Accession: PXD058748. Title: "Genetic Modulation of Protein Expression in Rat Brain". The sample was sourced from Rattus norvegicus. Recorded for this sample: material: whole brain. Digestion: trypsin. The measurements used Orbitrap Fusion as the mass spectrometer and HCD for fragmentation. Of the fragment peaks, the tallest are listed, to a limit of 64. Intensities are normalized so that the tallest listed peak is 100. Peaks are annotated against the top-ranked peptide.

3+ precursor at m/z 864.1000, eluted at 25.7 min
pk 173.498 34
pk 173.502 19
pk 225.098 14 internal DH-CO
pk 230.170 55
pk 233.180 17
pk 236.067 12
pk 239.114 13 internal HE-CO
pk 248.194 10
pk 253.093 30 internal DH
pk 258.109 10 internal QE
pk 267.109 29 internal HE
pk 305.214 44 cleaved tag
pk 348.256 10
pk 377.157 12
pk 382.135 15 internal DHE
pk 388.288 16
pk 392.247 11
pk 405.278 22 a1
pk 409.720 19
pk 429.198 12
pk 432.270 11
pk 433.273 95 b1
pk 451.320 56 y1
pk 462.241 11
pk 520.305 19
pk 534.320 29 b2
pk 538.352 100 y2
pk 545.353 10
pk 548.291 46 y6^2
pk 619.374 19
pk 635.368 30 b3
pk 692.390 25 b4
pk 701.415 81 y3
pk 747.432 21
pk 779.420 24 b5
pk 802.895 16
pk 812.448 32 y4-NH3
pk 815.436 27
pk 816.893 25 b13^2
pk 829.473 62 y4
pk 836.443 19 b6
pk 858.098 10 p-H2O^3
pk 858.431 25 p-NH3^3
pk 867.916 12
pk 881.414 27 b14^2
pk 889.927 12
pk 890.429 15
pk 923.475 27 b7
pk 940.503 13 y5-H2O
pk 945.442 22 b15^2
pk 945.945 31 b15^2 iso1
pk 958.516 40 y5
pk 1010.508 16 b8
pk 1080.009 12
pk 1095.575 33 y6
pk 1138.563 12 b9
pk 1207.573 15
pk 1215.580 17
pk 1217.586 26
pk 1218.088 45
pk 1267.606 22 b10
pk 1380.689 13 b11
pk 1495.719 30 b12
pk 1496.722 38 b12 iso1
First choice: [+304.2071]-QTTGSGSSQELDHEQYSK[+304.2071]
Confidence: secure, 99%
Mods: a TMTpro tag on the N-terminus and a TMTpro tag on K18
Elemental formula: C96[13C]14H174N26[15N]4O41
Monoisotopic mass: 2589.2804 Da
Precursor error: -0.9 ppm
Source protein: Regulating synaptic membrane exocytosis protein 1 (Rims1, Q9JIR4)
Residues whose order the peaks leave open: none